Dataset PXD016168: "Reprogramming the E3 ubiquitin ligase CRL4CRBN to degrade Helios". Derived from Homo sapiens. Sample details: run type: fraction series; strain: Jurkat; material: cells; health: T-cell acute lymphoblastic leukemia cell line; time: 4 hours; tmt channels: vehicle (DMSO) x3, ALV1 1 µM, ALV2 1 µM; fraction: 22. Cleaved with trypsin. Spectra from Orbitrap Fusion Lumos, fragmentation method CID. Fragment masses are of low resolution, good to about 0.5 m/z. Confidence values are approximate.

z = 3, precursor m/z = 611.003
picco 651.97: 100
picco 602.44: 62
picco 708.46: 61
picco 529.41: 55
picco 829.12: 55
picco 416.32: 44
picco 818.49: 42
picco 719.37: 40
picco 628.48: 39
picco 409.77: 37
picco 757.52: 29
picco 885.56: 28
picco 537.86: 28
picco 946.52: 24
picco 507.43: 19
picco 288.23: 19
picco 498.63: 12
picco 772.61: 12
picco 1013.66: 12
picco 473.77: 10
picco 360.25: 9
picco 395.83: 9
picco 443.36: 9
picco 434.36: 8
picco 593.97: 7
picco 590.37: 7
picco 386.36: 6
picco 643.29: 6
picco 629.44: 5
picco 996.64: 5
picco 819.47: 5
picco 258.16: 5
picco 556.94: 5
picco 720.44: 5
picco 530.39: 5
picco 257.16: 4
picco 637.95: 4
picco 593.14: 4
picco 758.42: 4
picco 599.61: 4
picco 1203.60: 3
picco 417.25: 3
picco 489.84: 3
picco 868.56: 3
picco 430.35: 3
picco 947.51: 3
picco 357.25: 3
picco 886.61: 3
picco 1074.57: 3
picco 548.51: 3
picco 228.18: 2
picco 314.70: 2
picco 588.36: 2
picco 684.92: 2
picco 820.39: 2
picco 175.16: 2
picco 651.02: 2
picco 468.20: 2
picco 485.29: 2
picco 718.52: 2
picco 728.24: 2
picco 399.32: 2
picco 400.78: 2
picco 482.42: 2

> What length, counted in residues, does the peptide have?
The peptide is 13 residues long.

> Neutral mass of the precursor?
Mass (neutral) 1829.987 Da, computed as (m/z − 1.00728) × 3.

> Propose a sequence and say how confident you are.
  (tmt)-SLC(cam)EVQQEVLQLR - secure

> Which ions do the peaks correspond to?
175.16 -> y1; 288.23 -> y2; 416.32 -> y3; 529.41 -> y4; 628.48 -> y5; 757.52 -> y6; 885.56 -> y7; 443.36 -> y7 2+; 1013.66 -> y8; 507.43 -> y8 2+; 556.94 -> y9 2+; 430.35 -> b2; 590.37 -> b3; 719.37 -> b4; 360.25 -> b4 2+; 818.49 -> b5; 409.77 -> b5 2+; 946.52 -> b6; 473.77 -> b6 2+; 1074.57 -> b7; 537.86 -> b7 2+; 1203.60 -> b8; 602.44 -> b8 2+; 651.97 -> b9 2+; 708.46 -> b10 2+; 772.61 -> b11 2+; 829.12 -> b12 2+; 399.32 -> y3-NH3; 868.56 -> y7-NH3; 996.64 -> y8-NH3; 417.25 -> y3 iso1; 530.39 -> y4 iso1; 629.44 -> y5 iso1; 720.44 -> b4 iso1; 758.42 -> y6 iso1; 819.47 -> b5 iso1; 886.61 -> y7 iso1; 947.51 -> b6 iso1

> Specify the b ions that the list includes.
b2, b3, b4, b5, b6, b7, b8, b9, b10, b11 and b12.

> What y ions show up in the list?
y1, y2, y3, y4, y5, y6, y7, y8 and y9.

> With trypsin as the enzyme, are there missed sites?
The peptide contains none.

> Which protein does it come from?
Pericentrin (PCNT, O95613), residues 2626 to 2638.